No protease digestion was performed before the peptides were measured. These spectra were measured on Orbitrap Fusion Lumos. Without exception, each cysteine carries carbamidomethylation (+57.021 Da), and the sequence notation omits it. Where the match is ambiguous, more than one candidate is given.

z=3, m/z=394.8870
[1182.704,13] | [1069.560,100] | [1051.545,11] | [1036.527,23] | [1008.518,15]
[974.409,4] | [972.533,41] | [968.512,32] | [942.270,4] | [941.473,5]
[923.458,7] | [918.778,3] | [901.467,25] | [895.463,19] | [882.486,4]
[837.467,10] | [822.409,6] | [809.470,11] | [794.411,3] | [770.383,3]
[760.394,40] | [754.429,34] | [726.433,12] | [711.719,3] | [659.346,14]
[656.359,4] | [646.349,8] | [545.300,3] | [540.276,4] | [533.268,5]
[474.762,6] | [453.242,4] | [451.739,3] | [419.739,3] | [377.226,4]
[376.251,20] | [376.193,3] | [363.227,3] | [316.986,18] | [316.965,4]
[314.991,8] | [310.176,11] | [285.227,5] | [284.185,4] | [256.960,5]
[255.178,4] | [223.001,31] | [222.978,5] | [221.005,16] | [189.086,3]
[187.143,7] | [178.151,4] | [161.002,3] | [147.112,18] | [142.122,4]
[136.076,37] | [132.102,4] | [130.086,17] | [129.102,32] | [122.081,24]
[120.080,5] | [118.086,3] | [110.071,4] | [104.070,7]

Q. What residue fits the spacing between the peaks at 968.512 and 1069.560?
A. A difference of 101.048 is observed; it matches threonine (T), residue mass 101.048.

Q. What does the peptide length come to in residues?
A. It has 10 residues.

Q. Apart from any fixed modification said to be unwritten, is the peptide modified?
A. Modifications to report: none.

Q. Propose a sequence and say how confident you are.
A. LTSSRNTYKL - 90% or ITSTRSLNYK - 5%
The fragments do not clearly separate these candidates.

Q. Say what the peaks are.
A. [(132.102, "y1"), (968.512, "y8"), (1069.560, "y9"), (545.300, "b5"), (659.346, "b6"), (760.394, "b7"), (923.458, "b8"), (1051.545, "b9"), (187.143, "a2"), (895.463, "a8"), (136.076, "immonium Y")]

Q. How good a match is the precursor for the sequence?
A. Computed m/z 394.8874, giving -1.1 ppm error.

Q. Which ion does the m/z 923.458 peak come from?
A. The ion at m/z 923.458 is b8, corresponding to the first 8 residues (LTSSRNTY), charge 1+.

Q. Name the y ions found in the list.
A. y1, y8 and y9.

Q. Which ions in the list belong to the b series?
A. b5, b6, b7, b8 and b9.